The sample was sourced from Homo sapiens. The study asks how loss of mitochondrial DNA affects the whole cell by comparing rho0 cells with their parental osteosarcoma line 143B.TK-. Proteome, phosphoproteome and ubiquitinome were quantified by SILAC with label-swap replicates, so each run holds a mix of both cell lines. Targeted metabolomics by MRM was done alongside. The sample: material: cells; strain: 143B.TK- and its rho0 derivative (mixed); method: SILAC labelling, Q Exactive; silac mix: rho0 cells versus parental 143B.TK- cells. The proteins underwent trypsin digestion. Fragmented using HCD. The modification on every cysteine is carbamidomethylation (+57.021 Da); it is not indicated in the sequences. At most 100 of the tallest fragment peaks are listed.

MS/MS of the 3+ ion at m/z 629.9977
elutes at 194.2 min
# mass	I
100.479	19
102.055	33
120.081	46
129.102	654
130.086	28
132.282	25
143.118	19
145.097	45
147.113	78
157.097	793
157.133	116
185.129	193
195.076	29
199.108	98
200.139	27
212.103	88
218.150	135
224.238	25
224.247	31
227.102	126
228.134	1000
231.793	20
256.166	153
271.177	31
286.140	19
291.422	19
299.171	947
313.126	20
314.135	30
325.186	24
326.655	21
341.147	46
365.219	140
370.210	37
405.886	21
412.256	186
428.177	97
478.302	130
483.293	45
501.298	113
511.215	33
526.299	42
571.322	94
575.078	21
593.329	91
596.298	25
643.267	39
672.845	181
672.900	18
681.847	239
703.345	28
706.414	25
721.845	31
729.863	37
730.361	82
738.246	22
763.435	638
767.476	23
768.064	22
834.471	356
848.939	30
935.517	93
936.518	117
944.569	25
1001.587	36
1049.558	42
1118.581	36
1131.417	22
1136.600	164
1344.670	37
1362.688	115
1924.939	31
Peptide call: (carb)-LAALNPESNTAGLDIFAK
P(correct): 99%
Error: -1.3 ppm; Matched intensity: 87%; Source protein: Chloride intracellular channel protein 1 (CLIC1, O00299); Location: 96-113; Organism: Homo sapiens; Measured neutral mass: 1886.971 Da; Residues whose order the peaks leave open: P6-E7
Peak labels: 228.134: b2; 299.171: b3; 157.097: b1; 129.102: a1; 763.435: y7; 834.471: y8; 681.847: y13^2+; 185.129: int(AL); 412.256: b4; 672.845: y13-H2O^2+; 1136.600: y11; 256.166: int(AAL); 365.219: y3; 218.150: y2; 478.302: y4; 227.102: int(PE); 157.133: int(AL-CO); 1362.688: y13; 199.108: int(PE-CO); 428.177: int(NPES); 935.517: y9; 593.329: y5; 212.103: int(NP); 730.361: y14-NH3^2+; 147.113: y1; 341.147: int(NPE); 120.081: imm(F); 526.299: b5; 1049.558: y10; 1344.670: y13-H2O; 729.863: y14-H2O^2+; 370.210: int(AALN); 1118.581: y11-H2O; 102.055: imm(E); 271.177: a3; 314.135: int(PES); 130.086: y1-NH3; 200.139: a2; 706.414: y6; 325.186: int(LNP); 286.140: int(GLD)